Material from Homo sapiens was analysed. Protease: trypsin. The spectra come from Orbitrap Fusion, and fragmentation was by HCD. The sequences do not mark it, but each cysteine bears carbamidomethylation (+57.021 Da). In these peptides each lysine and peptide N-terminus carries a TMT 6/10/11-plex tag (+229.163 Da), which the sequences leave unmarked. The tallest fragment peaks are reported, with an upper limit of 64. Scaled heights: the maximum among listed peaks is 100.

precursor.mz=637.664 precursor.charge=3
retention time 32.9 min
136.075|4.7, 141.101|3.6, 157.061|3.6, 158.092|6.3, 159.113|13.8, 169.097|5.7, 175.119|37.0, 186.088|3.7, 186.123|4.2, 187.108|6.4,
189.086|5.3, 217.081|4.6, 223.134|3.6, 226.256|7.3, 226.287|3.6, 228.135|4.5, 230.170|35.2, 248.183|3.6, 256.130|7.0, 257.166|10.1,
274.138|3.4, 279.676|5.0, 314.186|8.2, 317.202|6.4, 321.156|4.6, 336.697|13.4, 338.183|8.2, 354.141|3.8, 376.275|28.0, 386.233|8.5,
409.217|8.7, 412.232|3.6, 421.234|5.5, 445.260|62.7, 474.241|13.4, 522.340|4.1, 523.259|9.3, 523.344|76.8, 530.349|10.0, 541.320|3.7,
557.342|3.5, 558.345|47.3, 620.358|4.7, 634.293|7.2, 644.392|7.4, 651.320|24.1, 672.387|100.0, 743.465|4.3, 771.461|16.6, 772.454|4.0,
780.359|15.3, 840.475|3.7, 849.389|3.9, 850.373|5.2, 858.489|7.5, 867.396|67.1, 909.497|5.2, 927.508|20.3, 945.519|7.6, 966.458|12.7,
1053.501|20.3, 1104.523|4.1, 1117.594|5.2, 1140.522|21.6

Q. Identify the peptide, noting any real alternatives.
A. SQLNVSSVSEQNAYR
Assignment confidence: high, 99%
Other candidates: none in contention

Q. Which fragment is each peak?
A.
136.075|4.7 immonium Y, 141.101|3.6 ?, 157.061|3.6 ?, 158.092|6.3 y1-NH3, 159.113|13.8 VS-CO internal, 169.097|5.7 VS-H2O internal, 175.119|37.0 y1, 186.088|3.7 NA internal, 186.123|4.2 ?, 187.108|6.4 VS internal,
189.086|5.3 SE-CO internal, 217.081|4.6 SE internal, 223.134|3.6 ?, 226.256|7.3 ?, 226.287|3.6 ?, 228.135|4.5 LN internal, 230.170|35.2 tag ion, 248.183|3.6 ?, 256.130|7.0 VSS-H2O internal, 257.166|10.1 ?,
274.138|3.4 VSS internal, 279.676|5.0 ?, 314.186|8.2 ?, 317.202|6.4 b1, 321.156|4.6 y2-NH3, 336.697|13.4 ?, 338.183|8.2 y2, 354.141|3.8 ?, 376.275|28.0 ?, 386.233|8.5 ?,
409.217|8.7 y3, 412.232|3.6 ?, 421.234|5.5 ?, 445.260|62.7 b2, 474.241|13.4 ?, 522.340|4.1 ?, 523.259|9.3 y4, 523.344|76.8 ?, 530.349|10.0 a3, 541.320|3.7 b3-NH3,
557.342|3.5 ?, 558.345|47.3 b3, 620.358|4.7 ?, 634.293|7.2 y5-NH3, 644.392|7.4 a4, 651.320|24.1 y5, 672.387|100.0 b4, 743.465|4.3 a5, 771.461|16.6 b5, 772.454|4.0 ?,
780.359|15.3 y6, 840.475|3.7 b6-H2O, 849.389|3.9 y7-H2O, 850.373|5.2 y7-NH3, 858.489|7.5 b6, 867.396|67.1 y7, 909.497|5.2 ?, 927.508|20.3 b7-H2O, 945.519|7.6 b7, 966.458|12.7 y8,
1053.501|20.3 y9, 1104.523|4.1 ?, 1117.594|5.2 ?, 1140.522|21.6 y10

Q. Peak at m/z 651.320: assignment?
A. m/z 651.320 is labelled y5, which refers to the last 5 residues (QNAYR), charge 1+.

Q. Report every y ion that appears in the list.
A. y1, y2, y3, y4, y5, y6, y7, y8, y9 and y10.

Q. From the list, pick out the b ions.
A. b1, b2, b3, b4, b5, b6 and b7.

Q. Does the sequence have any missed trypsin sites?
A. Count: 0.